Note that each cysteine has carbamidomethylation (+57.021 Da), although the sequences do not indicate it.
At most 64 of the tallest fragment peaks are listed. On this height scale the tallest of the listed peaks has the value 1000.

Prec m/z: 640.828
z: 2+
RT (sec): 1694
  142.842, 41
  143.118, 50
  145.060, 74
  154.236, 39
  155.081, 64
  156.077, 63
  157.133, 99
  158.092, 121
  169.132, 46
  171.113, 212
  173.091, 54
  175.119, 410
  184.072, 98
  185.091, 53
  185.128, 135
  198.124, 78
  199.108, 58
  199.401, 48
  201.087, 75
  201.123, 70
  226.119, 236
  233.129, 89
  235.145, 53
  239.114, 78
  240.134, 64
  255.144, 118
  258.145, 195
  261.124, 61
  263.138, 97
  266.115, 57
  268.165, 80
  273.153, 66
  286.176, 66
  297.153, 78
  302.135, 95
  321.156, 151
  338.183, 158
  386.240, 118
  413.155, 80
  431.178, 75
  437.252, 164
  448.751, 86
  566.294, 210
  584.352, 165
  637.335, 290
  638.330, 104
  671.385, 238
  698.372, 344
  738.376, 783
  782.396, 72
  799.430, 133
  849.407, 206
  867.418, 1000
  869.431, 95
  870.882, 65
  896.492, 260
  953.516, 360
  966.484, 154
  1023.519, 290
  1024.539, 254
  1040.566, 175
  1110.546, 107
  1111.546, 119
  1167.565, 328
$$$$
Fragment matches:
175.119 → y1 +R
338.183 → y2 +Y
437.252 → y3 +V
566.294 → y4 +E
637.335 → y5 +A
738.376 → y6 +T
867.418 → y7 +E
966.484 → y8 +V
1023.519 → y9 +G
1110.546 → y10 +S
1167.565 → y11 +G
171.113 → b2 +LG
258.145 → b3 +S
158.092 → y1-NH3
321.156 → y2-NH3
849.407 → y7-H2O
240.134 → b3-H2O
297.153 → b4-H2O
143.118 → a2
155.081 → internal TA-H2O
173.091 → internal TA
201.087 → internal AE
235.145 → internal VY-CO
263.138 → internal VY
302.135 → internal ETA
431.178 → internal ETAE
1111.546 → y10 13C
Plausible peptides:
#1 LGSGVETAEVYR, near certain
Modified residues: none
Chemical formula: C55H89N15O20
Calculated mass: 1279.6408 Da
Share of listed intensity explained: 57%
Neutral mass: 1279.641 Da
Stretches of unproven order: none
Probably co-isolated: SGLAGPQSGPAALR [z=2] - b2 145.060, y6 584.352, y7 671.385, y9 896.492, y10 953.516

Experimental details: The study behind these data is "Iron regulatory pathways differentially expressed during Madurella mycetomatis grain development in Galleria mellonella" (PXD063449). Sample origin: Madurella mycetomatis. Sample details: strain: MM55; material: mycelia; treatment: iron limitation; time: 7 days; medium: iron-deplete yeast nitrogen base with glucose and glutamine, pH 6.5; extract: SDS lysate, FASP tryptic digest. Digestion enzyme: trypsin. Instrument: Q Exactive (fragmentation by HCD).